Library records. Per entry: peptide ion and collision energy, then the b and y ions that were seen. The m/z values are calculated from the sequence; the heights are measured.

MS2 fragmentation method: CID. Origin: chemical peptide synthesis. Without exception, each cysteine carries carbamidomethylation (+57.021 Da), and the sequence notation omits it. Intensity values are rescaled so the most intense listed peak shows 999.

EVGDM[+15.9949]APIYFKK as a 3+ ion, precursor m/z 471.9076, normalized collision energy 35
138.108	6	y2++
147.113	5	y1
229.118	10	b2
275.208	8	y2
286.140	3	b3
293.173	46	y4++
349.715	10	y5++
398.242	87	y6++
401.167	2	b4
422.276	11	y3
433.760	322	y7++
507.278	229	y8++
564.792	109	y9++
585.340	16	y4
593.302	999	y10++
634.305	9	b11++
698.424	4	y5
716.292	3	b7
795.476	1	y6
829.376	5	b8
866.513	1	y7
1139.508	1	b10

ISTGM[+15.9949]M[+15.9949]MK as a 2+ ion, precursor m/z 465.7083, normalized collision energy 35
147.113	60	y1
201.123	304	b2
278.153	12	y2
286.616	25	y4++
302.171	9	b3
315.126	51	y5++
359.193	39	b4
365.650	406	y6++
409.166	109	y7++
425.189	115	y3
506.228	27	b5
572.224	56	y4
629.246	246	y5
653.263	15	b6
730.293	999	y6
784.304	83	b7
817.325	409	y7

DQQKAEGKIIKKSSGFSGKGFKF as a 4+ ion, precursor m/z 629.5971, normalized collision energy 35
209.460	27	y5+++
221.128	3	y3++
228.467	11	y6+++
244.093	94	b2
257.478	35	y7+++
286.145	12	b5++
294.181	67	y2
306.501	4	y8+++
313.687	17	y5++
325.508	10	y9+++
333.514	25	b9+++
342.197	28	y6++
354.519	24	y10+++
371.208	11	b10+++
372.151	74	b3
379.177	14	b7++
383.529	10	y11+++
426.228	40	y12+++
441.250	39	y3
443.225	42	b8++
456.605	37	b12+++
459.248	46	y8++
485.616	13	b13+++
498.271	146	y4
499.767	143	b9++
500.246	131	b4
506.621	109	y14+++
514.626	121	b14+++
531.274	70	y10++
533.634	66	b15+++
544.315	207	y15+++
556.309	290	b10++
571.283	123	b5
574.790	182	y11++
582.656	280	b16+++
587.014	53	y16+++
606.021	612	y17+++
611.667	146	b17+++
620.356	58	b11++
626.366	1	y5
630.674	15	b18+++
638.838	125	y12++
649.035	74	y18+++
672.714	200	y19+++
673.372	696	b19+++
683.388	182	y6
684.404	237	b12++
692.380	96	b20+++
700.326	299	b6
702.885	477	y13++
715.412	174	y20+++
727.920	58	b13++
757.348	75	b7
758.099	326	y21+++
759.427	554	y14++
770.420	217	y7
771.436	191	b14++
784.101	999	b22+++
799.947	80	b15++
815.969	362	y15++
873.481	112	b16++
885.442	148	b8
908.528	58	y17++
916.997	37	b17++
917.488	87	y8
945.508	47	b18++
973.049	19	y18++
974.509	48	y9
998.527	43	b9
1008.568	59	y19++
1009.555	61	b19++
1038.066	12	b20++
1061.542	35	y10
1072.615	3	y20++
1111.600	140	b21++
1111.611	140	b10
1136.644	1	y21++
1148.573	68	y11
1175.647	3	b22++
1200.674	1	y22++
1239.706	14	b11
1276.668	13	y12
1367.801	1	b12
1404.763	1	y13
1517.848	1	y14

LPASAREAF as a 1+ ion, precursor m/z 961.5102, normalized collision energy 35
282.181	10	b3
366.166	41	y3
369.213	60	b4
440.250	130	b5
522.267	150	y4
593.304	201	y5
596.352	832	b6
680.336	926	y6
725.394	753	b7
751.373	999	y7
796.431	919	b8
848.426	154	y8

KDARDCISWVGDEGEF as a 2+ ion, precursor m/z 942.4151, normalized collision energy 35
295.129	5	y2
315.166	2	b3
352.150	13	y3
471.267	27	b4
481.193	54	y4
566.764	21	b9++
586.294	162	b5
596.220	11	y5
616.298	75	b10++
653.241	116	y6
702.322	206	b12++
746.325	83	b6
752.310	163	y7
766.844	187	b13++
785.336	12	y13++
795.354	102	b14++
820.854	14	y14++
859.409	999	b7
859.876	999	b15++
878.368	107	y15++
946.441	7	b8
1025.421	51	y9
1132.520	182	b9
1138.505	32	y10
1231.589	504	b10
1288.610	71	b11
1298.536	70	y11
1403.637	219	b12
1413.563	14	y12
1532.680	15	b13
1569.664	8	y13
1589.701	9	b14
1640.701	169	y14
1718.744	2	b15
1755.728	38	y15

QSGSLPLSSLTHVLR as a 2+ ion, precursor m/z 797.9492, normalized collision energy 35
273.119	5	b3
288.203	46	y2
360.151	15	b4
387.271	42	y3
473.235	75	b5
513.309	3	y9++
524.330	123	y4
561.835	242	y10++
570.288	8	b6
604.817	9	b12++
618.377	120	y11++
625.378	93	y5
654.351	10	b13++
661.893	10	y12++
690.404	125	y13++
733.920	65	y14++
738.462	78	y6
770.404	140	b8
825.494	109	y7
857.436	14	b9
912.526	196	y8
970.520	9	b10
1025.610	46	y9
1071.568	10	b11
1122.663	999	y10
1208.627	27	b12
1235.747	62	y11
1307.695	35	b13
1322.779	7	y12
1379.801	32	y13
1420.779	34	b14
1466.833	9	y14

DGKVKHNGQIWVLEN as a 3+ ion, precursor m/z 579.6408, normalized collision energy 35
173.056	1	b2
200.613	1	b4++
262.103	57	y2
301.151	8	b3
333.190	3	b6++
375.187	58	y3
390.212	4	b7++
400.219	10	b4
474.256	24	y4
482.752	15	b9++
528.314	13	b5
539.294	41	b10++
605.304	4	y10++
632.333	82	b11++
660.335	38	y5
665.373	5	b6
669.352	7	y11++
681.867	352	b12++
718.886	7	y12++
738.410	619	b13++
773.419	23	y6
779.416	5	b7
802.931	999	b14++
836.437	2	b8
901.478	3	y7
958.499	2	y8
964.496	2	b9
1072.542	1	y9
1077.580	3	b10
1263.659	1	b11
1362.728	1	b12

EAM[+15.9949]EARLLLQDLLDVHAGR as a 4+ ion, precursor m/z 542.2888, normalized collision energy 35
175.119	5	y1
180.440	2	y5+++
201.087	10	b2
220.622	23	y4++
232.140	9	y2
256.477	2	y7+++
270.156	95	y5++
294.171	5	y8+++
303.178	25	y3
327.670	73	y6++
332.514	7	y9+++
348.122	9	b3
375.200	113	y10+++
384.212	220	y7++
409.197	12	b7++
412.895	256	y11+++
440.754	188	y8++
450.589	43	y12+++
465.739	51	b8++
477.165	11	b4
488.284	26	y13+++
498.267	537	y9++
522.281	312	b9++
539.305	3	y5
540.318	1	y14+++
548.202	3	b5
562.296	455	y10++
563.997	238	y15+++
586.311	18	b10++
607.011	214	y16+++
618.838	999	y11++
643.824	27	b11++
645.672	7	b17+++
654.332	40	y6
656.023	118	y17+++
664.679	4	b18+++
675.380	86	y12++
679.702	9	y18+++
700.366	17	b12++
704.303	9	b6
731.922	31	y13++
756.908	7	b13++
767.416	19	y7
814.422	9	b14++
817.387	5	b7
863.956	2	b15++
880.500	8	y8
910.013	2	y16++
930.471	10	b8
932.485	2	b16++
968.004	1	b17++
983.531	1	y17++
995.527	8	y9
996.515	5	b18++
1043.555	3	b9
1123.585	1	y10
1171.614	1	b10

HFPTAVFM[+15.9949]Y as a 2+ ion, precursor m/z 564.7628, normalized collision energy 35
182.081	91	y1
242.121	4	b4++
285.135	21	b2
327.174	8	b6++
329.117	209	y2
382.187	6	b3
400.708	220	b7++
474.226	999	b8++
476.185	650	y3
483.235	46	b4
554.272	71	b5
575.253	36	y4
646.291	28	y5
653.341	729	b6
747.338	3	y6
800.409	324	b7
844.391	15	y7
947.444	254	b8
991.459	1	y8

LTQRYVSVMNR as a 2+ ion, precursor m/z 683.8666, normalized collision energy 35
215.139	16	b2
289.162	67	y2
343.198	61	b3
353.189	128	y6++
381.219	31	b6++
420.202	289	y3
474.269	139	b8++
499.299	307	b4
512.771	124	y8++
519.271	266	y4
576.801	215	y9++
596.811	195	b10++
606.303	587	y5
627.325	288	y10++
662.362	753	b5
705.371	424	y6
761.430	329	b6
848.462	122	b7
868.435	999	y7
947.531	449	b8
1024.536	171	y8
1078.571	270	b9
1192.614	600	b10